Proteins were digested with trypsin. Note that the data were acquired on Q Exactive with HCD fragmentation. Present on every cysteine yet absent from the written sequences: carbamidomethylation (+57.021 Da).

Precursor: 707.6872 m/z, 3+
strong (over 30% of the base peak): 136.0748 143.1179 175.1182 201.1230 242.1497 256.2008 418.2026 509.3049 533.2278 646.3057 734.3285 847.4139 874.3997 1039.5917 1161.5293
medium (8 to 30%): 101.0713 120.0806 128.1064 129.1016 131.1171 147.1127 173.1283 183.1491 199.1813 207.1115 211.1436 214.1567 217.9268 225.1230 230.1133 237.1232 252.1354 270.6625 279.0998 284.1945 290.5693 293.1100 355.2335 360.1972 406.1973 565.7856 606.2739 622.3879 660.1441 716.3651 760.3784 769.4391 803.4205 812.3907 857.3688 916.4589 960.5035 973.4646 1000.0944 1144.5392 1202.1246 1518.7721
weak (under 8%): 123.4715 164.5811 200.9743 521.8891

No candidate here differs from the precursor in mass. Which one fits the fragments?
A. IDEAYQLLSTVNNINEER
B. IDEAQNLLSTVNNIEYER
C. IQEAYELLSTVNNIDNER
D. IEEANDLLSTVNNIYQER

Final answer: C, IQEAYELLSTVNNIDNER. Compare the matched b and y ions: 1 for A, 1 for B, 11 for C and 1 for D.

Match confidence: 0.99
Annotated peaks:
- 101.07: Imm-Q
- 136.07: Imm-Y
- 173.13: internal LS-28
- 175.12: y1
- 201.12: internal LS
- 214.16: a2
- 225.12: b2-17
- 242.15: b2
- 293.11: internal YE
- 406.20: internal YEL
- 418.20: y3
- 533.23: y4
- 646.31: y5
- 734.33: b6
- 847.41: b7
- 857.37: y7-17
- 874.40: y7
- 960.50: b8
- 973.46: y8
- 1144.54: y10-17
- 1161.53: y10